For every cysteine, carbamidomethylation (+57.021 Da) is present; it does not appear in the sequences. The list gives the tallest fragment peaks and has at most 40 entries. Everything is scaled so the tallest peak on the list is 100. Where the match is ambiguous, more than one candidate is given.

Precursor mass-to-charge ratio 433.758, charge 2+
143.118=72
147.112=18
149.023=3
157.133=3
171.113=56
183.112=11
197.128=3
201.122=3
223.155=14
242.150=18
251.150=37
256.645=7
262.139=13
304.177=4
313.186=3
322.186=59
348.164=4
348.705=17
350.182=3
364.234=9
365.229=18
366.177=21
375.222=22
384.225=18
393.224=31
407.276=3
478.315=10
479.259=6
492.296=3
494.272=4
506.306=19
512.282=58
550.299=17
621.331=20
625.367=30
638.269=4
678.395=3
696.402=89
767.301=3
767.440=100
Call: VAALHLDK 99%
Mods: none; Molecular formula: C39H67N11O11; Theoretical neutral mass: 865.5022 Da; Backbone bonds with an ion: 7 of 7; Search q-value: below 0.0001; Source protein: Adenosylhomocysteinase (ahcY, Q6MNC0); Species: Bdellovibrio bacteriovorus; Measured neutral mass: 865.501 Da
Ion assignments:
* 143.118 = a2+
* 147.112 = y1+
* 171.113 = b2+
* 223.155 = internal LH-CO
* 242.150 = b3+
* 251.150 = internal LH
* 256.645 = y4++
* 262.139 = y2+
* 313.186 = y5++
* 322.186 = internal ALH
* 348.705 = y6++
* 364.234 = internal LHL
* 366.177 = internal HLD
* 375.222 = y3+
* 384.225 = y7++
* 393.224 = internal AALH
* 479.259 = internal LHLD
* 492.296 = b5+
* 494.272 = y4-H2O+
* 512.282 = y4+
* 625.367 = y5+
* 678.395 = y6-H2O+
* 696.402 = y6+
* 767.440 = y7+

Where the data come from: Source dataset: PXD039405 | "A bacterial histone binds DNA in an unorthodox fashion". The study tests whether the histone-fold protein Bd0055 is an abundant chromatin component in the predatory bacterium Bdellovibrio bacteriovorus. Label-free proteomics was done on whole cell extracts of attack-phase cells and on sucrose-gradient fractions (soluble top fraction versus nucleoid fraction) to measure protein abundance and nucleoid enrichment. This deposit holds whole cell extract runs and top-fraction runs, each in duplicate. Proteolytic enzyme: trypsin. How were the ions fragmented? By HCD.